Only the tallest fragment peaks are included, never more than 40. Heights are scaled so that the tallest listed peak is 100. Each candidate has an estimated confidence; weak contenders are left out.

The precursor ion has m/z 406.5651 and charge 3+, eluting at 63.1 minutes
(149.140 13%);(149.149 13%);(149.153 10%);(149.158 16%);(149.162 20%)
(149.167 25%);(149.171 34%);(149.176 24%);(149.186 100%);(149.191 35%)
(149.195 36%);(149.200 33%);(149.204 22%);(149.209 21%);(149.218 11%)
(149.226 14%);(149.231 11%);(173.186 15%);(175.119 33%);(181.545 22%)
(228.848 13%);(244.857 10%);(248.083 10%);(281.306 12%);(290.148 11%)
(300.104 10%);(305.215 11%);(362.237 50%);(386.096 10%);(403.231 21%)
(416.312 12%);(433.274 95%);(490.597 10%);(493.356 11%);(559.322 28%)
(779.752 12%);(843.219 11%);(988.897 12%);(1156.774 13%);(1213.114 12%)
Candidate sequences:
1. [TMTpro]-GAPEGVIDR | 0.99
Mods: a TMTpro tag on the N-terminus; Formula: C46[13C]7H89N13[15N]2O17; Calculated monoisotopic mass: 1216.6736 Da; Matched intensity: 28%; Bond coverage: 6 of 8; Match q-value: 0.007; Residues the ladder does not order: P3-E4, G5-V6
Ions assigned:
- y1, 175.12
- y2, 290.15
- y3, 403.23
- y5, 559.32
- b1, 362.24
- b2, 433.27
- cleaved tag, 305.22

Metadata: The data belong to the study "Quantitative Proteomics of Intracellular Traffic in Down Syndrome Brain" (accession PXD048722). Species sampled: Mus musculus. Proteolysis was carried out with trypsin. The instrument was Orbitrap Fusion.